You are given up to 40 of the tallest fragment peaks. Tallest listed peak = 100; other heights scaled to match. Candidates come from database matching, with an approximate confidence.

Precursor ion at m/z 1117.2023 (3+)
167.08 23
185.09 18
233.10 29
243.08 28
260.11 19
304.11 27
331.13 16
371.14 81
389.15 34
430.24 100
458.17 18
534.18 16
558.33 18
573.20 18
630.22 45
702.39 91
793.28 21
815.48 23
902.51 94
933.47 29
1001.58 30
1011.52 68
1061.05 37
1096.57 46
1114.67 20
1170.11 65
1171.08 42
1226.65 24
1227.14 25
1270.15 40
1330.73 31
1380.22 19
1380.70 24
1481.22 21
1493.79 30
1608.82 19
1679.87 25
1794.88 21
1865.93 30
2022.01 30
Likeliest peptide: EMQSDGYSIFAVGVADADYSELVSIGSKPSAR
Confidence: 0.99
PTMs: none
Error: +0.9 ppm
Explained intensity: 90%
Protein match: Collagen alpha-1(XIV) chain (COL14A1, E1BA17)
Position in protein: 1165-1196
Taxon: Bos taurus
Residues the ladder does not order: E1-Q3, S4-D5, G6-Y7, G13-V14, S20-E21, G26-S27, P29-R32
Peaks accounted for:
167.08 23 internal-PS-H2O
185.09 18 internal-PS
233.10 29 a2
243.08 28 b2-H2O
260.11 19 internal-MQ
304.11 27 none
331.13 16 internal-QSD
371.14 81 b3-H2O
389.15 34 b3
430.24 100 y4
458.17 18 b4-H2O
534.18 16 none
558.33 18 y5
573.20 18 b5-H2O
630.22 45 b6-H2O
702.39 91 y7
793.28 21 b7-H2O
815.48 23 y8
902.51 94 y9
933.47 29 y18^2
1001.58 30 y10
1011.52 68 y20^2
1061.05 37 y21^2
1096.57 46 y22^2
1114.67 20 y11
1170.11 65 y23^2
1171.08 42 none
1226.65 24 y24^2
1227.14 25 none
1270.15 40 y25^2
1330.73 31 y13
1380.22 19 y27^2
1380.70 24 none
1481.22 21 y29^2
1493.79 30 y14
1608.82 19 y15
1679.87 25 y16
1794.88 21 y17
1865.93 30 y18
2022.01 30 y20

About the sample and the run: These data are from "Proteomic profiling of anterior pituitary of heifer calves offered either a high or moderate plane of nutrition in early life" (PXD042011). The sample was prepared from Bos taurus. Conditions of this sample: material: anterior pituitary; time: 21 weeks of age. The peptides come from proteins digested with trypsin. Peptides were fragmented with HCD and the spectra were recorded on Q Exactive HF.